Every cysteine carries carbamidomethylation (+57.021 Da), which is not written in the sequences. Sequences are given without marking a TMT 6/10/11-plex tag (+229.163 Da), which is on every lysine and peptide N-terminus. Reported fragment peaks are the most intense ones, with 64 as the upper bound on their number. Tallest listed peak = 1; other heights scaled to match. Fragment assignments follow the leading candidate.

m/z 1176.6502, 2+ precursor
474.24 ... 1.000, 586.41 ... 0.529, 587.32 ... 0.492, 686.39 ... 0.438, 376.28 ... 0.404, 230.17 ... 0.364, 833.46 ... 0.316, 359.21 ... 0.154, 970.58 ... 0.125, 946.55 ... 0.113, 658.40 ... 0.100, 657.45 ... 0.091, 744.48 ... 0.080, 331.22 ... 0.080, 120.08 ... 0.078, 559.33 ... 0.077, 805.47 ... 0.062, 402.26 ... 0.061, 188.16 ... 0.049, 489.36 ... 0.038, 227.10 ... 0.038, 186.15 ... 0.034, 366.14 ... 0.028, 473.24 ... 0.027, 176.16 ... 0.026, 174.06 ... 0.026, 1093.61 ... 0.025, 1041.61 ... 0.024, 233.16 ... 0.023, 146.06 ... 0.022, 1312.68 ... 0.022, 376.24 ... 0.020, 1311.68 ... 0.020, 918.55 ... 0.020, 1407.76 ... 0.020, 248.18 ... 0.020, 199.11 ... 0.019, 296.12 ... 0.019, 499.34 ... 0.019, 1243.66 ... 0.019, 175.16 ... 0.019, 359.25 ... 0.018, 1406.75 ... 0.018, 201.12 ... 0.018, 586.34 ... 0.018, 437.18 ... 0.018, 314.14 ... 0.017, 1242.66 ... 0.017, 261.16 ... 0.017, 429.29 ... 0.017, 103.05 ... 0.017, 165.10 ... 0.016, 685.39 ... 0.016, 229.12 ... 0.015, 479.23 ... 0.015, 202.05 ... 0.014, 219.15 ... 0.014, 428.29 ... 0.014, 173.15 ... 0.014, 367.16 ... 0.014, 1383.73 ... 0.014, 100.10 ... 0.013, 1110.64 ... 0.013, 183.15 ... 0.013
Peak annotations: 376.28 [y1 +K], 489.36 [y2 +L], 586.41 [y3 +P], 657.45 [y4 +A], 744.48 [y5 +S], 970.58 [y7 +PE], 1041.61 [y8 +A], 1406.75 [y10 +FW(diox)], 359.21 [b1 +E], 474.24 [b2 +D], 587.32 [b3 +L], 686.39 [b4 +V], 833.46 [b5 +F], 946.55 [b6 +I], 1093.61 [b7 +F], 1311.68 [b8 +W(diox)], 359.25 [y1-NH3], 1242.66 [y9-NH3], 331.22 [a1], 559.33 [a3], 658.40 [a4], 805.47 [a5], 918.55 [a6], 199.11 [internal PE-CO], 201.12 [internal DL-CO], 227.10 [internal PE], 229.12 [internal DL], 233.16 [internal FI-CO], 261.16 [internal FI], 296.12 [internal PES-H2O], 314.14 [internal PES], 366.14 [internal FW(diox)], 437.18 [internal FW(diox)A], 479.23 [internal IFW(diox)], 120.08 [imm. F], 230.17 [intact tag], 1243.66 [y9-NH3 iso1], 1312.68 [b8 iso1], 1407.76 [y10 iso1]
ID: EDLVFIFW(diox)APESAPLK (90%)
PTMs: dioxidation on W8
Theoretical neutral mass: 2351.2819 Da
Backbone bonds with an ion: 14 of 15
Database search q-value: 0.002
Protein's organism: Mus musculus
Measured neutral mass: 2351.286 Da
Order taken from the database: P10-E11

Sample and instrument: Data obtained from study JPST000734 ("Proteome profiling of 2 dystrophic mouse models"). organism=Mus musculus. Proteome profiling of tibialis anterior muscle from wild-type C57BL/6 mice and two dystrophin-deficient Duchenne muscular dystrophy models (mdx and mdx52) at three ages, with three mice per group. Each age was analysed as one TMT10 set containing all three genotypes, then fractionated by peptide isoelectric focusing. The sample: strain: C57BL/6 background; material: tibialis anterior muscle; health: mixed: healthy and Duchenne muscular dystrophy models; time: 80 weeks of age; multiplexed genotypes: wild type, mdx, mdx52 (3 mice each); fraction: IEF fraction 22. Digestion of the proteins employed trypsin. Spectra from Q Exactive, fragmentation method HCD.